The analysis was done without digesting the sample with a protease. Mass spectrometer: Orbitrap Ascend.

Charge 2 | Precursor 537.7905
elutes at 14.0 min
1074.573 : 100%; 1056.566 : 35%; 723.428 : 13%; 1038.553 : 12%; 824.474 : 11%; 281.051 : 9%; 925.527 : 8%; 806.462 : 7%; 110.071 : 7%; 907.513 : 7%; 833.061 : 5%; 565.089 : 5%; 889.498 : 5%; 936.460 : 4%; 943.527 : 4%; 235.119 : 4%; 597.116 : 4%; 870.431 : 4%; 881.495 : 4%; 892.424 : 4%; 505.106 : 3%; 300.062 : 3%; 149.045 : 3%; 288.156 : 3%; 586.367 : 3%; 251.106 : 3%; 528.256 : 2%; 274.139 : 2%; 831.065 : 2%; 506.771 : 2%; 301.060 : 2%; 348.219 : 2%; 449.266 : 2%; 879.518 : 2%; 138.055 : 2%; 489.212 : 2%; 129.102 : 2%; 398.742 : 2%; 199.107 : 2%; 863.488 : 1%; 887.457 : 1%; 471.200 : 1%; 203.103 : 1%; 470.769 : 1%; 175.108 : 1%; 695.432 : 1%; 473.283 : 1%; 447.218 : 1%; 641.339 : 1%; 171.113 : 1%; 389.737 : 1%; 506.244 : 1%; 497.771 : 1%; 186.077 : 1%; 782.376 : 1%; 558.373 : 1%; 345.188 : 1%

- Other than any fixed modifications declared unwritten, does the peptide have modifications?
  No, nothing to report.

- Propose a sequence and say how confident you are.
  STRKIHTTM
P(correct): 0.99

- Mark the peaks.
  110.071 [imm(H)] | 251.106 [y2] | 345.188 [b3] | 471.200 [y4-18] | 473.283 [b4] | 489.212 [y4] | 558.373 [a5] | 586.367 [b5] | 695.432 [a6] | 723.428 [b6] | 806.462 [b7-18] | 824.474 [b7] | 907.513 [b8-18] | 925.527 [b8] | 1074.573 [precursor]